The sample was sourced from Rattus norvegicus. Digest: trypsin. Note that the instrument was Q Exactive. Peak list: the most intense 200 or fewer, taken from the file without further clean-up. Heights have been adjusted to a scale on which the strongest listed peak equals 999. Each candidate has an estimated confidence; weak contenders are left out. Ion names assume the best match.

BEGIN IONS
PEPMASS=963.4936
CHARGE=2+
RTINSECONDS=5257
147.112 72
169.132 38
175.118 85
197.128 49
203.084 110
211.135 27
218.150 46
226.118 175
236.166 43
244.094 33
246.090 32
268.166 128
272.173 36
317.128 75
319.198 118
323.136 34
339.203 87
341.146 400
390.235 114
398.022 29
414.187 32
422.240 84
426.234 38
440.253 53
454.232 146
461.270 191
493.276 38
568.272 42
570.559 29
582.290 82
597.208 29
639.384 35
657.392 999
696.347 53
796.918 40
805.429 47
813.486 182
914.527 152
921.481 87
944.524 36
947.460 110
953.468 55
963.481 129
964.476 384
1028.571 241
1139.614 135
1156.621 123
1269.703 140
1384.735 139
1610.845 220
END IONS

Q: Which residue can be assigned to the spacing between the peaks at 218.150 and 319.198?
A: Subtraction gives 101.048, which matches the residue mass of threonine (T) (101.048).

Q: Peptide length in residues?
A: Residues: 19.

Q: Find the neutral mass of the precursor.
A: 1924.973 Da [(m/z − 1.00728) × 2].

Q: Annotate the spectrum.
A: 147.11 -> y1+ +K, 218.15 -> y2+ +A, 319.20 -> y3+ +T, 390.24 -> y4+ +A, 461.27 -> y5+ +A, 657.39 -> y7+ +PV, 813.49 -> y9+ +GV, 914.53 -> y10+ +T, 1028.57 -> y11+ +N, 1156.62 -> y12+ +Q, 1269.70 -> y13+ +L, 1384.74 -> y14+ +D, 805.43 -> y16++ +PQ, 203.08 -> b2+ +AM, 317.13 -> b3+ +N, 414.19 -> b4+ +P, 639.38 -> y7-H2O+, 1139.61 -> y12-NH3+, 796.92 -> y16-NH3++, 169.13 -> internal-VP-CO, 197.13 -> internal-VP, 226.12 -> internal-PQ, 244.09 -> internal-QD, 246.09 -> internal-MN, 268.17 -> internal-PVA, 339.20 -> internal-PVAA, 341.15 -> internal-PQD, 454.23 -> internal-PQDL, 582.29 -> internal-PQDLQ

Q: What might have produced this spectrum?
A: AMNPQDLQNTGVPVAATAK
ID confidence: 99%

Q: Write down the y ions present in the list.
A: y1, y2, y3, y4, y5, y7, y9, y10, y11, y12, y13, y14 and y16.

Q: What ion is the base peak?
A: Assignment for m/z 657.392: y7+, i.e. the last 7 residues (PVAATAK), charge 1+.

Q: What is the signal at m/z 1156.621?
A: The peak at m/z 1156.621 belongs to y12+, i.e. the last 12 residues (QNTGVPVAATAK), charge 1+.